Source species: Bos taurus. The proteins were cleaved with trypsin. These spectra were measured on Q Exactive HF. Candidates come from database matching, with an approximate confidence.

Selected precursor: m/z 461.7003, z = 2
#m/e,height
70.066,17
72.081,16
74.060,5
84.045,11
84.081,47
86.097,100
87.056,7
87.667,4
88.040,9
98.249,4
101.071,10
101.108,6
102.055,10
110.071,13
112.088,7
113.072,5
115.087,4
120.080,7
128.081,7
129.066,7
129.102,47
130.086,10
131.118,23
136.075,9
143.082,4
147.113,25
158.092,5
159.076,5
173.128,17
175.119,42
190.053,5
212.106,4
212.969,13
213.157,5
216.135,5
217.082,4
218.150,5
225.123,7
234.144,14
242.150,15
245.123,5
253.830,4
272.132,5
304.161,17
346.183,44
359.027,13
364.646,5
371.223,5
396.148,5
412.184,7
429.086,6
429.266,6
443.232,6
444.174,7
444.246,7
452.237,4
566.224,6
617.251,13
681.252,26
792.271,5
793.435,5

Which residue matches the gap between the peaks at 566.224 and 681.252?
Measured gap 115.028 versus residue mass 115.027: a match to aspartate (D).

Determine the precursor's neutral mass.
Taking the proton mass 1.00728 off the m/z and then multiplying by 2 gives 921.386 Da.

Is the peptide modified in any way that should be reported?
Yes. Reportable: oxidation on M4.

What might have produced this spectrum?
LQDM[Oxidation]DER, probability 0.95

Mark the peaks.
86.097 immonium L/I
175.119 y1
681.252 y5
304.161 y2
242.150 b2
617.251 y5-CH4SO
84.045 immonium E-H2O
101.071 immonium Q
102.055 immonium E
88.040 immonium D
112.088 immonium R-NH3
225.123 b2-NH3
566.224 y4
158.092 y1-NH3
396.148 y6-H2O^2